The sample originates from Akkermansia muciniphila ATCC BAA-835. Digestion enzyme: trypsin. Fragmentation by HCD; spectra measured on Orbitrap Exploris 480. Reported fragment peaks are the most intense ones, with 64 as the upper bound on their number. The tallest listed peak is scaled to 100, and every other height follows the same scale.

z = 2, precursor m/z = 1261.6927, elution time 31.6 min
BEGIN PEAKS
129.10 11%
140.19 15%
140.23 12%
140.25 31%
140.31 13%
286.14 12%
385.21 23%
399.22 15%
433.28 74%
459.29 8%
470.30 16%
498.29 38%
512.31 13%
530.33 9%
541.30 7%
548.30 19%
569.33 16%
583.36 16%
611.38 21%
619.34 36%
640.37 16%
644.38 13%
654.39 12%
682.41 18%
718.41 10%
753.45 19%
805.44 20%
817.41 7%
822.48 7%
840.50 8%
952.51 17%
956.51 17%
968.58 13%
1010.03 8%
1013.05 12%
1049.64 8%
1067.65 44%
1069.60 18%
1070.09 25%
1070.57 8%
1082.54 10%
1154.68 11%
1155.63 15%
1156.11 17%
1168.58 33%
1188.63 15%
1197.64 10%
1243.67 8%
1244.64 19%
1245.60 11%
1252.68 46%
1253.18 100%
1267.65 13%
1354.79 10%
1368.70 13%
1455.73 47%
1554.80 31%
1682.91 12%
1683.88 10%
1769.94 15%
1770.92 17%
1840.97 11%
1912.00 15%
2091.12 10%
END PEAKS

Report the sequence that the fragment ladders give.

The precursor appears at m/z 1261.6927 with charge 2+; its neutral mass is 2521.371 Da.

y ions in order from the C-terminus, measured from water plus a proton (19.018):
y 433.28: +414.26 = a gap (residues unknown)
y 548.30: +115.02 = D
y 619.34: +71.04 = A
y 718.41: +99.07 = V
y 805.44: +87.03 = S
y 952.51: +147.07 = F
y 1168.58: +216.07 = a gap (could be D + T, or E + S, in either order)
y 1267.65: +99.07 = V
y 1368.70: +101.05 = T
y 1455.73: +87.03 = S
y 1554.80: +99.07 = V
y 1682.91: +128.11 = K
y 1769.94: +87.03 = S
y 1840.97: +71.03 = A
y 1912.00: +71.03 = A
What is left from the last y ion to MH+: 610.38 = a gap (residues unknown)

b series (read from the N-terminus; start 1.007, a proton):
b 385.21: +384.20 = a gap (residues unknown)
b 498.29: +113.08 = L/I
b 611.38: +113.09 = L/I
b 682.41: +71.03 = A
b 753.45: +71.04 = A
b 968.58: +215.13 = a gap (could be K + S, in either order)
b 1067.65: +99.07 = V
b 1154.68: +87.03 = S
b 1354.79: +200.11 = a gap (could be L/I + S, or T + V, in either order)

Combined: <gap 384.20>LLAASKVSTV<gap 216.07>FSVAD<gap 414.26>. These steps give only the mass of each gap. Leu and Ile weigh the same, so both are written L.

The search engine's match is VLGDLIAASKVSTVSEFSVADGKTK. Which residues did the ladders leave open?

The gap of 384.20 is VLGD, calculated 384.201.
The gap of 216.07 is SE, calculated 216.075.
The gap of 414.26 is GKTK, calculated 414.259.
The peptide's calculated mass is 2521.364 Da.

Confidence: confident, 99%
Ion assignments:
y1-H2O 129.10
int. LGD 286.14
b4 385.21
int. LGDL 399.22
y4 433.28
b5 498.29
y5 548.30
b12-NH3^2+ 569.33
b6 611.38
y6 619.34
b7 682.41
y7 718.41
b8 753.45
y8 805.44
b9-H2O 822.48
y9 952.51
y19^2+ 956.51
b10 968.58
y20^2+ 1013.05
b11-H2O 1049.64
b11 1067.65
b12 1154.68
y11 1168.58
b24^2+ 1188.63
p-H2O^2+ 1252.68
p-NH3^2+ 1253.18
y12 1267.65
b14 1354.79
y13 1368.70
y14 1455.73
y15 1554.80
y16 1682.91
y17 1769.94
y18 1840.97
y19 1912.00